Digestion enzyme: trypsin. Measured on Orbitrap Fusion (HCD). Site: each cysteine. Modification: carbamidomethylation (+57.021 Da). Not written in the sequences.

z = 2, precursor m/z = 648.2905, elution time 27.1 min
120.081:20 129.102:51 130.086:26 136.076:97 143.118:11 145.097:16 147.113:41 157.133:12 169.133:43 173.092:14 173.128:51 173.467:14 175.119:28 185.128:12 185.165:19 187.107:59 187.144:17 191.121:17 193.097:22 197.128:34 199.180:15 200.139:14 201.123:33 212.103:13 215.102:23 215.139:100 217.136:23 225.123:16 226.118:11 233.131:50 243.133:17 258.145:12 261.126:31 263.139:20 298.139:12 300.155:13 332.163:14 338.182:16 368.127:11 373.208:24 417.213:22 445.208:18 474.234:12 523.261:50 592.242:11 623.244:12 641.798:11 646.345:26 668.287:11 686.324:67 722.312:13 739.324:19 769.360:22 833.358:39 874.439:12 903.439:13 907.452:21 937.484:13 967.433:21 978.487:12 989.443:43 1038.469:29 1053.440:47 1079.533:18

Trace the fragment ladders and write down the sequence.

Precursor (2+) at m/z 648.2905: neutral mass 1294.566 Da.

Here is the y series, read from the C-terminus and starting from water plus a proton (19.018):
y1 175.119: +156.101 = R
y2 338.182: +163.063 = Y
y4 523.261: +185.079 = a gap that could be A + N, or G + Q
y5 686.324: +163.063 = Y
y6 833.358: +147.034 = M(+15.99)
y8 1053.440: +220.082 = a gap that could be G + Y
The whole peptide (MH+) lies 242.13 above the last y ion, matching a gap that could be E + L/I, or K + N

Start at 1.007 (a proton) and follow the b series from the N-terminus:
b2 243.133: +242.126 = a gap that could be E + L/I, or K + N
b3 300.155: +57.022 = G

From b 300.155, y 833.358 and the neutral mass: 163.07 = Y

These steps get as far as <gap 242.126>GYM(+15.99)Y<gap 185.079>YR, leaving the gaps open.

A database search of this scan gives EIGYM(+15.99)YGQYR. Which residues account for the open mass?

242.126 = EI (calculated 242.127)
185.079 = GQ (calculated 185.080)
Peptide mass: 1294.565 Da (calculated).

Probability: 99%
Fragment matches:
- 215.139: a2
- 136.076: imm(Y)
- 686.324: y5
- 523.261: y4
- 1053.440: y8
- 989.443: y8-CH4SO
- 833.358: y6
- 175.119: y1
- 769.360: y6-CH4SO
- 445.208: b4-H2O
- 243.133: b2
- 338.182: y2
- 225.123: b2-H2O
- 300.155: b3
- 368.127: internal GYM(+15.99)
- 592.242: b5-H2O